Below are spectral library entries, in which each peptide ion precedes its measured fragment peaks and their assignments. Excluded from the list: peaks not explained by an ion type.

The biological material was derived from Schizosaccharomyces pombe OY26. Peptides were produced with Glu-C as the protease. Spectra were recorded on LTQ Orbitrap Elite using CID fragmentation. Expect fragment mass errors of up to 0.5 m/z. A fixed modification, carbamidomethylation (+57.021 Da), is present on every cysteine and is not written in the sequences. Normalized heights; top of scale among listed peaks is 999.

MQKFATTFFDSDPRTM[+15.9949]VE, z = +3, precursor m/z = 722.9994
374.8 71 y6++
609.5 238 b10++
641.2 174 b16+++
651.3 71 y5+
652.8 104 b11++
679.3 94 a6+ or y17+++
748.3 999 y6+
749.3 356 y6+ 13C
808.4 111 b7+
863.4 145 y7+
937.4 69 b8-H2O+
950.4 198 y8+
951.6 72 y8+ 13C
954.7 101 y16++
955.4 194 b8+
956.5 76 b8+ 13C
961.1 422 b16++
1010.7 577 b17++
1018.4 73 y17++
1065.4 211 y9+
1066.5 100 y9+ 13C
Estimated probability: 99%